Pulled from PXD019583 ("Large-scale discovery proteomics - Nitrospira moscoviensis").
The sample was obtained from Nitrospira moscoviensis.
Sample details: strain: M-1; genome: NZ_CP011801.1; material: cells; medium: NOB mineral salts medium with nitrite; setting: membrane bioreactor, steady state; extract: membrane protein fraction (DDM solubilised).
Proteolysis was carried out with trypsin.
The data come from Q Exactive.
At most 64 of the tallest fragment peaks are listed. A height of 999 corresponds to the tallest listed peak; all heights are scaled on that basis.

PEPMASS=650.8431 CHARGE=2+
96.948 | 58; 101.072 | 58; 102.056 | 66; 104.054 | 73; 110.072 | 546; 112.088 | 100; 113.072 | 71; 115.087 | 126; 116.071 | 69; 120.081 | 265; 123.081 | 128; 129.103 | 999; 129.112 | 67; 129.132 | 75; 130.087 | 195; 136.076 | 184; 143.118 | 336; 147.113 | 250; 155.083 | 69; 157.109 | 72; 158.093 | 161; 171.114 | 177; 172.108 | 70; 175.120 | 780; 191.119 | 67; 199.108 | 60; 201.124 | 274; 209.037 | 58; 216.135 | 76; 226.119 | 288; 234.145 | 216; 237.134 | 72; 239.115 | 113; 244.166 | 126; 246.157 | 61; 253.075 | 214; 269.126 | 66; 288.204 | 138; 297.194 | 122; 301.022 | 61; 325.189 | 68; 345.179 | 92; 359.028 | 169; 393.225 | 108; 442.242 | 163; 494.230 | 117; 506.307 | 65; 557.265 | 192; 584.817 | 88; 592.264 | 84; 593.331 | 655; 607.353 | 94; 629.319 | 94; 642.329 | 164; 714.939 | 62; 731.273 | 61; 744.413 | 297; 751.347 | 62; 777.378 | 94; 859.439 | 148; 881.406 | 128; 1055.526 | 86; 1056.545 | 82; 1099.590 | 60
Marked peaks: 175.12 = y1, 593.33 = y10(2+), 110.07 = immonium H, 143.12 = LG-CO internal, 744.41 = y6, 201.12 = a2, 120.08 = immonium F, 557.27 = b5, 171.11 = LG internal, 642.33 = parent-NH3(2+), 442.24 = b4, 158.09 = y1-NH3, 859.44 = y7, 239.12 = HT internal, 393.23 = y3, 112.09 = immonium R-NH3, 777.38 = b7-H2O, 607.35 = y5, 584.82 = y10-NH3(2+), 1055.53 = b9, 157.11 = y1-H2O, 129.11 = immonium R, 506.31 = y4, 246.16 = y2
Ranked matches: {"DLGRDHTLFAR": 0.99}
Mods: none; Share of listed intensity explained: 50%; Backbone bonds with an ion: 8 of 10; Protein match: Large ribosomal subunit protein bL27 (rpmA, A0A0K2G8Y6); Observed mass: 1299.672 Da; Order not fixed by the main ion series: L2-R4